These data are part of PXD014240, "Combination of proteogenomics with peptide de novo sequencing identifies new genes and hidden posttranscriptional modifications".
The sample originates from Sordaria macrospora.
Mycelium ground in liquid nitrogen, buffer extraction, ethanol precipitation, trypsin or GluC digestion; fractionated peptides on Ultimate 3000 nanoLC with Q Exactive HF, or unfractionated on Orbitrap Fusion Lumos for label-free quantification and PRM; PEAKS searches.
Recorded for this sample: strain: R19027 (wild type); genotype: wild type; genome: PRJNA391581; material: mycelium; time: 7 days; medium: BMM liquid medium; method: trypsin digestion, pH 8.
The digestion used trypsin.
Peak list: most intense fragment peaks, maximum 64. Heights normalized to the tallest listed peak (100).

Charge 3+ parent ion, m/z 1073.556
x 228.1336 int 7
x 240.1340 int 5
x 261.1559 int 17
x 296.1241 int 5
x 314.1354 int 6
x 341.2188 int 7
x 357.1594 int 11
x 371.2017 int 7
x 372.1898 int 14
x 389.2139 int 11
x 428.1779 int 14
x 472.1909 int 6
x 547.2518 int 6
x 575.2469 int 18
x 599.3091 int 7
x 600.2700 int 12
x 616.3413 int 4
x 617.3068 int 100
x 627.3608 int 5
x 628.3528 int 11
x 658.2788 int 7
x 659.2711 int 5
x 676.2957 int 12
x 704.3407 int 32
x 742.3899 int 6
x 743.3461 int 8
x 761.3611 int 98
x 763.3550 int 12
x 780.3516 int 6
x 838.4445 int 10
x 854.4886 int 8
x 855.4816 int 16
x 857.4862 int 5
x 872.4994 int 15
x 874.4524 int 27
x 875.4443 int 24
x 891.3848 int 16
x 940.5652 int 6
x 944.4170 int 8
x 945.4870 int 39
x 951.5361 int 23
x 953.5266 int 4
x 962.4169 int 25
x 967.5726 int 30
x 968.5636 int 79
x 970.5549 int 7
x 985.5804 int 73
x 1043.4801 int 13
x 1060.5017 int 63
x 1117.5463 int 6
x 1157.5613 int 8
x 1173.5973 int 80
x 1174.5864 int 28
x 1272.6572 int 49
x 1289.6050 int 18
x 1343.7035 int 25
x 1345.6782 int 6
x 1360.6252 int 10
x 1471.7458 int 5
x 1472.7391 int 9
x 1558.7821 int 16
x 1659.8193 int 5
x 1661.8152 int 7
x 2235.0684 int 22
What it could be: {"QKQFINLIPSENFTSQAVLDALGSPMQNK": 0.99}
Elemental formula: C142H228N38O45S
Theoretical neutral mass: 3217.6441 Da
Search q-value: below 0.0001
From protein: Serine hydroxymethyltransferase (SMACR_07643, A0A8S8ZYD5)
Location: 96-124
Annotation: [(228.1336, "int. IN"), (240.1340, "b2-17"), (261.1559, "y2"), (296.1241, "int. PSE-18"), (314.1354, "int. PSE"), (341.2188, "int. INL"), (357.1594, "int. PMQ"), (371.2017, "b6-18(2+)"), (372.1898, "y3-17"), (389.2139, "y3"), (428.1779, "int. PSEN"), (575.2469, "int. PSENF"), (600.2700, "y5-17"), (617.3068, "y5"), (627.3608, "b5-18"), (628.3528, "b5-17"), (676.2957, "int. PSENFT"), (704.3407, "y6"), (742.3899, "b6-17"), (743.3461, "y7-18"), (761.3611, "y7"), (854.4886, "b7-18"), (855.4816, "b7-17"), (872.4994, "b7"), (874.4524, "y8"), (945.4870, "y9"), (967.5726, "b8-18"), (968.5636, "b8-17"), (985.5804, "b8"), (1043.4801, "y10-17"), (1060.5017, "y10"), (1117.5463, "y21(2+)"), (1173.5973, "y11"), (1272.6572, "y12"), (1343.7035, "y13"), (1471.7458, "y14"), (1472.7391, "y27-18(2+)"), (1558.7821, "y15"), (1659.8193, "y16")]